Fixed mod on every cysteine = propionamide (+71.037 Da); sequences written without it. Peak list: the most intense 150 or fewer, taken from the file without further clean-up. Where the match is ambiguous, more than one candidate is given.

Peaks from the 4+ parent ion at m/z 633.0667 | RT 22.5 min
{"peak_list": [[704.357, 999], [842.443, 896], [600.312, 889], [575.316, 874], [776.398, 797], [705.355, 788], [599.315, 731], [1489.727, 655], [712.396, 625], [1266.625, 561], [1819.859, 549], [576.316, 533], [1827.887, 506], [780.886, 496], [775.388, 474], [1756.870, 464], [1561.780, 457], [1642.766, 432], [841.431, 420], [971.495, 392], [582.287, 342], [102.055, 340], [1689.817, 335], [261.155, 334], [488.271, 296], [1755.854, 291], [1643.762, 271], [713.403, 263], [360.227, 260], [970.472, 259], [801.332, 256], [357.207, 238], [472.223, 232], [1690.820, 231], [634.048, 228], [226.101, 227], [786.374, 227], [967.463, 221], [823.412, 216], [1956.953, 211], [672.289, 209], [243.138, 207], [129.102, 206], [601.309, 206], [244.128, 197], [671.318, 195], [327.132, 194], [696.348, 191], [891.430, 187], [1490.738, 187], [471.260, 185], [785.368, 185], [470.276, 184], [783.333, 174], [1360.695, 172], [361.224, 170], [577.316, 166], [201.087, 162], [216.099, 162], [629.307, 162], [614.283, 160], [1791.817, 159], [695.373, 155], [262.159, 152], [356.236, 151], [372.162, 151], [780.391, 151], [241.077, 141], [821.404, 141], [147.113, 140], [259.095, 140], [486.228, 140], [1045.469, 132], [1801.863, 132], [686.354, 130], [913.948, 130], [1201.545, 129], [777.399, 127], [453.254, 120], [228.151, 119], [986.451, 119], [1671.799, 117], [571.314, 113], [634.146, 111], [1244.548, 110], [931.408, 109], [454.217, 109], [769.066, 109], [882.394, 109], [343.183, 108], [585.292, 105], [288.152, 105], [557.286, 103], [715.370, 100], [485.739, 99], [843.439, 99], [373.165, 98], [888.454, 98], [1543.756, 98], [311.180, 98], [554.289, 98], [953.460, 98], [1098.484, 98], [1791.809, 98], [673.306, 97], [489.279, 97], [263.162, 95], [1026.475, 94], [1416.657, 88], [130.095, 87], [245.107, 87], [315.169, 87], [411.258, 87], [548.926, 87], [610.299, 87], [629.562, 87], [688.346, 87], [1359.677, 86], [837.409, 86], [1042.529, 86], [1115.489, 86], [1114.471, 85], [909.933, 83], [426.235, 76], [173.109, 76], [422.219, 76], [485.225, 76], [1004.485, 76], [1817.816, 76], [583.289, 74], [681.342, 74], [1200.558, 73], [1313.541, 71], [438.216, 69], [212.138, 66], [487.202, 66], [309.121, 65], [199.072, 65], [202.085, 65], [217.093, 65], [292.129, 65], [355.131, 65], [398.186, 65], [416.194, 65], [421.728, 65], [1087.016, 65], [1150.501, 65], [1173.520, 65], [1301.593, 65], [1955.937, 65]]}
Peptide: KVQNELEEAEERADIAESQVNK
Confidence: 99%
Mods: none; Elemental formula: C104H173N31O42; Calculated mass: 2528.2354 Da; Precursor mass error: +0.9 ppm; Explained intensity: 32%; Bonds covered: 13 of 21; Residues the ladder does not order: K1-N4, A9-E10, E11-D14, S18-Q19
Interpreted peaks:
  102.055 imm(E)
  129.102 y1-H2O
  147.113 y1
  244.128 y2-NH3
  261.155 y2
  360.227 y3
  453.254 b4-NH3
  470.276 b4
  471.260 y4-NH3
  485.739 b8++
  486.228 internal AEER
  575.316 y5
  576.316 y5 M+1
  577.316 y5 M+2
  582.287 b5-NH3
  583.289 b5-NH3 M+1
  599.315 b5
  686.354 y6-H2O
  695.373 b6-NH3
  704.357 y6
  705.355 y6 M+1
  712.396 b6
  713.403 b6 M+1
  775.388 y7
  780.391 y14++
  821.404 b14++
  841.431 b7
  953.460 b8-NH3
  970.472 b8
  1359.677 y12
  1671.799 y15-NH3
  1817.816 y16

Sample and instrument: Organism(s): Dicentrarchus labrax. The study tests how high pressure processing (600 MPa, 25 °C, 5 min) affects the quality and shelf life of European sea bass fillets stored at 2 °C, compared with unprocessed control fillets. Label-free SWATH-MS proteomics was run on pooled myofibrillar and sarcoplasmic protein extracts from control and processed fillets after short-term and long-term storage. Recorded for this sample: run type: pooled QC. Proteins were proteolysed with trypsin. Mass spectrometer used: TripleTOF 5600.